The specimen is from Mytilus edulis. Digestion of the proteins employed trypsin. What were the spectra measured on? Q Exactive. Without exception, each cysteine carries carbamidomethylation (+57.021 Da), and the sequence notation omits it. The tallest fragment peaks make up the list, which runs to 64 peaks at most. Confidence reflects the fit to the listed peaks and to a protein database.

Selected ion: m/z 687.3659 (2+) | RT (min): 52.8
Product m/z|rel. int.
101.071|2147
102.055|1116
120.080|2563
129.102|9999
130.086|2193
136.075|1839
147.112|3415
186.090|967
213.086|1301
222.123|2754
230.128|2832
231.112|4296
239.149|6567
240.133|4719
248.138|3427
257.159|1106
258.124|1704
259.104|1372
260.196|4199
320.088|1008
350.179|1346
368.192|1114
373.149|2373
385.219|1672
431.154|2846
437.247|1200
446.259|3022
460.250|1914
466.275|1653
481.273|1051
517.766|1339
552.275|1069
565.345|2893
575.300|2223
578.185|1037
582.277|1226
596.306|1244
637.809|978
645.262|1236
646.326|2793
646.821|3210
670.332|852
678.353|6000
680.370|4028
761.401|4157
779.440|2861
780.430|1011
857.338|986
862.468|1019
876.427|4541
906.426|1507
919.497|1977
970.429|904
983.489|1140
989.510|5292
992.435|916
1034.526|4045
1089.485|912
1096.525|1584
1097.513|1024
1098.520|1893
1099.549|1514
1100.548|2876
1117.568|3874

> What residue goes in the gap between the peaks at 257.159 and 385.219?
The step is 128.060; glutamine (Q) has residue mass 128.059 and matches it.

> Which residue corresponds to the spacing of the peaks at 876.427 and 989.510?
Taking the difference yields 113.083, in agreement with leucine or isoleucine (L/I), residue mass 113.084.

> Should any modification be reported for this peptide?
No, nothing to report.

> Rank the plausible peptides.
QKQLDSVEGELK 0.99

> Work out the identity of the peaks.
mz,ion
129.102,y1-H2O
239.149,b2-H2O
678.353,prec-H2O++
989.510,y9
240.133,b2-NH3
876.427,y8
260.196,y2
761.401,y7
1117.568,y10
147.112,y1
446.259,y4
1100.548,y10-NH3
575.300,y5
130.086,y1-NH3
101.071,a1
385.219,b3
1096.525,b10-H2O
1099.549,y10-H2O
596.306,b5-NH3
102.055,Imm-E
368.192,b3-NH3
257.159,b2
481.273,b4-NH3
1097.513,b10-NH3

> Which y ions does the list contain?
y1, y2, y4, y5, y7, y8, y9 and y10.

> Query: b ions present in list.
b2 and b3.